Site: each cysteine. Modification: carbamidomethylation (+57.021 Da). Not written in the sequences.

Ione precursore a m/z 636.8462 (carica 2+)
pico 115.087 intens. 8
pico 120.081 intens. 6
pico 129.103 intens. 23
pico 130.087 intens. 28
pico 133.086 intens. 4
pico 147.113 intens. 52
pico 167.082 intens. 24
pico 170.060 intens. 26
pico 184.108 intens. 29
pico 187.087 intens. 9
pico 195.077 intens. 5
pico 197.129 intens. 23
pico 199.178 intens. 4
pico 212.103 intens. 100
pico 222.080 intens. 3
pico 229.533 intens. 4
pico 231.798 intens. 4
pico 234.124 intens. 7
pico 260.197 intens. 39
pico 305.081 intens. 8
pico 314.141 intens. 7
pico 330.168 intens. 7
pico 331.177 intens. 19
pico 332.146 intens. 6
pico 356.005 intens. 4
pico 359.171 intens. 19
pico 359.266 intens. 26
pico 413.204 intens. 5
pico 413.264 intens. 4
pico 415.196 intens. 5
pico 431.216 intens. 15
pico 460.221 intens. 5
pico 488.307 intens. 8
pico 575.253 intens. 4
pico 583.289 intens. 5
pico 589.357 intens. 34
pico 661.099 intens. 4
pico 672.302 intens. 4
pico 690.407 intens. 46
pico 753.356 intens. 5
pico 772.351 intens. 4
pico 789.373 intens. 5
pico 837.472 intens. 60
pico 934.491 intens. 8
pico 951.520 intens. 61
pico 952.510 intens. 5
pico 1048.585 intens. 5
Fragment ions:
- y1, 147.113
- y2, 260.197
- y3, 359.266
- y4, 488.307
- y5, 589.357
- y6, 690.407
- y7, 837.472
- y8, 951.520
- b5, 583.289
- y1-H2O, 129.103
- y1-NH3, 130.087
- y8-NH3, 934.491
- a2, 197.129
- internal PN-CO, 184.108
- internal PN, 212.103
- internal TEV, 330.168
- internal TTE, 332.146
- internal PNF, 359.171
- internal TTEV, 431.216
- internal PNFT, 460.221
- imm F, 120.081
Shortlist:
1. [-17.0265]-QIPNFTTEVIK 99%
Modifications: cyclisation to pyroglutamate on the N-terminus; Explained intensity: 76%; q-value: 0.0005; Source protein: RNA helicase (SMACR_04342, A0A8S9A3V3); Location: 2016-2026; Protein's organism: Sordaria macrospora; Stretches of unproven order: Q1-P3

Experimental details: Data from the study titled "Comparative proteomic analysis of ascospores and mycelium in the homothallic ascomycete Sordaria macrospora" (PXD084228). organism=Sordaria macrospora. The study compares the proteomes of wild-type Sordaria macrospora sexual spores (ascospores) and vegetative mycelium to understand spore stress resistance. Three biological replicates per stage were analysed by label-free quantitative LC-MS after gel fractionation of each sample. The sample: genotype: wild type; medium: SWG medium. The digest was prepared with trypsin. Setup: Q Exactive HF, HCD.